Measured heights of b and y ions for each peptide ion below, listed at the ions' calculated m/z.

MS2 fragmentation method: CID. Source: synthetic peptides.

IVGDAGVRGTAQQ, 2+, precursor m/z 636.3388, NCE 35
275.135 7 y2+
346.172 18 y3+
385.208 11 b4+
413.233 7 b9++
444.238 11 y9++
456.245 21 b5+
499.275 21 b11++
501.752 14 y10++
504.241 39 y5+
513.267 36 b6+
530.263 61 y11++
563.304 71 b12++
579.797 57 y12++
612.335 100 b7+
660.342 61 y6+
759.411 18 y7+
768.436 32 b8+
816.432 68 y8+
887.469 32 y9+
926.505 43 b10+
997.543 57 b11+
1002.496 11 y10+
1059.518 68 y11+
1125.601 68 b12+

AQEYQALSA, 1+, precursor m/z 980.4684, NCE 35
489.267 2 y5+
492.209 5 b4+
620.267 9 b5+
652.330 4 y6+
691.305 18 b6+
781.373 2 y7+
804.389 100 b7+
891.421 74 b8+

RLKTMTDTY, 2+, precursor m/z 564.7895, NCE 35
182.081 18 y1+
270.192 7 b2+
283.129 40 y2+
398.156 27 y3+
423.729 75 b7++
474.253 100 b8++
486.739 2 y8++
499.335 13 b4+
630.376 27 b5+
731.292 22 y6+
846.450 73 b7+
859.387 4 y7+
947.498 16 b8+
972.471 2 y8+

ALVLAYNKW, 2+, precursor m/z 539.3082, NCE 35
185.128 14 b2+
205.097 31 y1+
284.197 27 b3+
333.192 4 y2+
341.171 2 y5++
397.281 24 b4+
437.263 10 b8++
447.235 35 y3+
468.318 64 b5+
503.790 30 y8++
610.298 57 y4+
631.381 33 b6+
681.336 50 y5+
745.424 14 b7+
794.420 43 y6+
873.519 100 b8+
893.488 20 y7+

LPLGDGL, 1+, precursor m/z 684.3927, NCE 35
211.144 8 b2+
304.150 4 y3+
324.228 16 b3+
361.172 13 y4+
381.250 16 b4+
474.256 12 y5+
496.277 100 b5+
553.298 44 b6+
571.309 64 y6+

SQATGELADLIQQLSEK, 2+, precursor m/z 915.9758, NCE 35
276.155 2 y2+
287.135 2 b3+
363.187 37 y3+
388.183 5 b4+
476.271 27 y4+
574.247 12 b6+
604.330 27 y5+
629.356 5 y11++
687.331 19 b7+
693.877 3 y12++
722.388 12 y13++
732.389 100 y6+
758.368 25 b8+
772.912 10 y14++
808.430 27 y15++
845.473 85 y7+
872.460 12 y16++
873.395 29 b9+
958.557 27 y8+
986.479 36 b10+
1073.584 68 y9+
1099.563 63 b11+
1144.621 75 y10+
1227.622 22 b12+
1257.705 47 y11+
1355.680 29 b13+
1386.747 12 y12+
1443.769 17 y13+
1468.764 36 b14+
1544.817 19 y14+
1555.796 15 b15+
1615.854 8 y15+
1684.839 8 b16+

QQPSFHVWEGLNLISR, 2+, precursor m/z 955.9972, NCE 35
602.362 10 y5+
772.468 30 y7+
824.405 10 b7+
825.425 10 b14++
827.939 100 y14++
901.510 20 y8+
1087.589 50 y9+
1186.658 20 y10+
1323.717 20 y11+
1654.870 10 y14+

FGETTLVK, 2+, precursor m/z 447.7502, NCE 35
147.113 17 y1+
205.097 55 b2+
246.181 12 y2+
334.140 24 b3+
359.265 8 y3+
374.216 2 y7++
435.187 19 b4+
460.313 23 y4+
536.235 3 b5+
561.361 66 y5+
649.319 6 b6+
690.403 100 y6+
747.425 95 y7+
748.388 49 b7+